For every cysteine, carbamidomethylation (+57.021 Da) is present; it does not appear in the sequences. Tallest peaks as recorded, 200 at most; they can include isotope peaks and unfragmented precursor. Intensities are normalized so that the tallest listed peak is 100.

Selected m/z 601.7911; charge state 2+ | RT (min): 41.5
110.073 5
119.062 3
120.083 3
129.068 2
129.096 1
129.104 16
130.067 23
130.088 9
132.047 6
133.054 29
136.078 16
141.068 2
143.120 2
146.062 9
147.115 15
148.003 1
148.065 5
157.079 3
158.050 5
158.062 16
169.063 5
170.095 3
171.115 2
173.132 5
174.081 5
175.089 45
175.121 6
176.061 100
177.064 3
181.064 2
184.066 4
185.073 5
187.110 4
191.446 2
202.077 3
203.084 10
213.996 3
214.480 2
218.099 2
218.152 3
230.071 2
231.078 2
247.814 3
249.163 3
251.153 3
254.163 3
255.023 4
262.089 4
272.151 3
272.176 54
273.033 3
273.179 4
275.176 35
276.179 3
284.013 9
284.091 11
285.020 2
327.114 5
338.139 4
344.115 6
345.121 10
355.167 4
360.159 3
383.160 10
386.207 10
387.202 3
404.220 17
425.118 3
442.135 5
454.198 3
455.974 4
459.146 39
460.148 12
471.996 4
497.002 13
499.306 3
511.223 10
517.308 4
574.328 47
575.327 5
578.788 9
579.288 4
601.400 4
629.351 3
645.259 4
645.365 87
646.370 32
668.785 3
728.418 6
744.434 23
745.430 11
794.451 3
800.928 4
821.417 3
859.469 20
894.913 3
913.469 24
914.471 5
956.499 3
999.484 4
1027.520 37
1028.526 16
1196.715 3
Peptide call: [+43.0058]-WNDVAGLEGAK
Conf.: fairly high, 90%
Mods: carbamylation on the N-terminus
Elemental formula: C52H79N15O18
Theoretical neutral mass: 1201.5728 Da
Precursor error: -4.2 ppm
Cleavages seen: 9 of 10
Species: Homo sapiens
Neutral mass: 1201.568 Da
Stretches of unproven order: W1-N2
What each peak is: 645.365 (y7) | 574.328 (y6) | 275.176 (y3) | 646.370 (y7 M+1) | 744.434 (y8) | 859.469 (y9) | 404.220 (y4) | 129.104 (y1-H2O) | 147.115 (y1) | 386.207 (y4-H2O) | 130.088 (y1-NH3) | 575.327 (y6 M+1) | 327.114 (b2-NH3) | 517.308 (y5) | 218.152 (y2) | 276.179 (y3 M+1)

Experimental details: The sample analysed here came from Homo sapiens. Digestion protease: trypsin. Peptide fragmentation: HCD.